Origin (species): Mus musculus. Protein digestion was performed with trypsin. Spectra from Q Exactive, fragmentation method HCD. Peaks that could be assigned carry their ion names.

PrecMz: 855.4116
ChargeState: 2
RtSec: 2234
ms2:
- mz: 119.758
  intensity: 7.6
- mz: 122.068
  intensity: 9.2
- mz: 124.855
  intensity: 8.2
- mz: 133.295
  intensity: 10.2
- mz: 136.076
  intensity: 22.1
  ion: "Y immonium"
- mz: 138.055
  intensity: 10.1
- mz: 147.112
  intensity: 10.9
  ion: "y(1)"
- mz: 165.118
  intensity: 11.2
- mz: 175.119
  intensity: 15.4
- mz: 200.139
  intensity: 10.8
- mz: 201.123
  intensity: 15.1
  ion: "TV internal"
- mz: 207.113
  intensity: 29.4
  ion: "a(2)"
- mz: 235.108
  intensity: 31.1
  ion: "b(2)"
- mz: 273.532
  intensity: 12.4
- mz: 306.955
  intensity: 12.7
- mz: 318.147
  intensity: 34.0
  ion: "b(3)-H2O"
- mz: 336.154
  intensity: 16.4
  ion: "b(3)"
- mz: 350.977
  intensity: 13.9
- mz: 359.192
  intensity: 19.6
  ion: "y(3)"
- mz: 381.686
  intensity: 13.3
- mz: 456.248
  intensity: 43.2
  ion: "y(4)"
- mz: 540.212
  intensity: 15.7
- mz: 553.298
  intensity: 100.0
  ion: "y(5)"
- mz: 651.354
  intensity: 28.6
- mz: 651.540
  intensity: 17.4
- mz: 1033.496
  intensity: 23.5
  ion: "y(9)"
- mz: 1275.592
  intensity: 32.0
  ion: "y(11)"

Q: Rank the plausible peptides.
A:
* AYTVNQETSYPPPDK (secure)

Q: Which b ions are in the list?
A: b2 and b3.

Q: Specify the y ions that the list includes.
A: y1, y3, y4, y5, y9 and y11.

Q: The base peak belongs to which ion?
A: The peak at m/z 553.298 is the ion y(5), which here means the last 5 residues (PPPDK), charge 1+.